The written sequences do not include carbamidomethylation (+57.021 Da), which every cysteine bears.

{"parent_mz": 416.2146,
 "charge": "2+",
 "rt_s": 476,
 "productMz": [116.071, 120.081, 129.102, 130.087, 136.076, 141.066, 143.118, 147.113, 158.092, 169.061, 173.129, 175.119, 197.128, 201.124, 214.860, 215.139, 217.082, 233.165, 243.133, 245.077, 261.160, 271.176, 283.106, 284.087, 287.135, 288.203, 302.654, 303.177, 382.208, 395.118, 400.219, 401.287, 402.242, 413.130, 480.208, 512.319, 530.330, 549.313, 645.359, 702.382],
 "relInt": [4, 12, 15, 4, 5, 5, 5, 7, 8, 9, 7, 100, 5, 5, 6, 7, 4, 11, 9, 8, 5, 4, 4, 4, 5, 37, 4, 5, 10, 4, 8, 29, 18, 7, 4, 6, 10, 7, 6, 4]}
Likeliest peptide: EGN[+0.9840]EIIR [99%]
Modifications: deamidation on N3
Calculated monoisotopic mass: 830.4134 Da
Error: +1.5 ppm
Bonds covered: 6 of 6
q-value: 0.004
Order not shown by the fragments: none
Peaks accounted for: 158.092 y1-NH3; 169.061 b2-H2O; 175.119 y1; 215.139 internal EI-CO; 217.082 internal N[+0.9840]E-CO; 243.133 internal EI; 245.077 internal N[+0.9840]E; 271.176 y2-NH3; 284.087 b3-H2O; 288.203 y2; 401.287 y3; 413.130 b4-H2O; 512.319 y4-H2O; 530.330 y4; 645.359 y5; 702.382 y6

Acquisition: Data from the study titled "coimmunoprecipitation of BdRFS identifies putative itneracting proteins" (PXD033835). The sample analysed here came from Brachypodium distachyon. Experimental condition: material: leaf; health: healthy; extract: co-immunoprecipitation eluate, in-gel trypsin digest. Cleavage enzyme: trypsin. For these measurements the instrument was Q Exactive HF and fragmentation was done by HCD.